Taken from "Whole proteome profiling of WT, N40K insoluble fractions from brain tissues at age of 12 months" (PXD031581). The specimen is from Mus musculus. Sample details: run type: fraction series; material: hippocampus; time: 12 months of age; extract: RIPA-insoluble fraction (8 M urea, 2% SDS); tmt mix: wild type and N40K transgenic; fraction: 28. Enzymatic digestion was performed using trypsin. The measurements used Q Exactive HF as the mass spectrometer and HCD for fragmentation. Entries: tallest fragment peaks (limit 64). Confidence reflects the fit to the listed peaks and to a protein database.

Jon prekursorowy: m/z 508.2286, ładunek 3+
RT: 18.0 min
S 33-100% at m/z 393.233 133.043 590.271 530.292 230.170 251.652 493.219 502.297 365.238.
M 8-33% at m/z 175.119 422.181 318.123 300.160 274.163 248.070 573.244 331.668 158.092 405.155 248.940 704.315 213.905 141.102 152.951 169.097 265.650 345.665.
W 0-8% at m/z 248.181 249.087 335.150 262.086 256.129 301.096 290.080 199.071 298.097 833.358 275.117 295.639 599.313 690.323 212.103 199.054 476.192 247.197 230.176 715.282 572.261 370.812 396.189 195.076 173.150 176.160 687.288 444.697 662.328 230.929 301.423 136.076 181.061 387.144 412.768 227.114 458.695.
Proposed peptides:
  [TMT6plex]-YHC[Carbamidomethyl]ENPASC[Carbamidomethyl]R: almost certain
PTMs: a TMT 6/10/11-plex tag on the N-terminus, carbamidomethylation on C3 and carbamidomethylation on C9
Calculated monoisotopic mass: 1521.6656 Da
Explained intensity: 77%
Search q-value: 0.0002
Protein: IQ motif and SEC7 domain-containing protein 3 (Iqsec3, Q3TES0)
Location: 636-645
Residues whose order the peaks leave open: none
Explained peaks: Imm-C(cam) = 133.043, Imm-Y = 136.076, internal-PA-CO = 141.102, y1-NH3 = 158.092, internal-PA = 169.097, y1 = 175.119, internal-NP = 212.103, tag ion = 230.170, internal-SC[Carbamidomethyl] = 248.070, internal-PAS = 256.129, internal-C[Carbamidomethyl]E-CO = 262.086, b2++ = 265.650, internal-C[Carbamidomethyl]E = 290.080, y5++ = 295.639, internal-HC[Carbamidomethyl] = 298.097, y2-NH3 = 318.123, y2 = 335.150, b3++ = 345.665, a1 = 365.238, b1 = 393.233, y3-NH3 = 405.155, y3 = 422.181, b5-NH3++ = 458.695, y4-NH3 = 476.192, y4 = 493.219, a2 = 502.297, b2 = 530.292, y5-H2O = 572.261, y5-NH3 = 573.244, y5 = 590.271, a3 = 662.328, y6-NH3 = 687.288, b3 = 690.323, y6 = 704.315, y7 = 833.358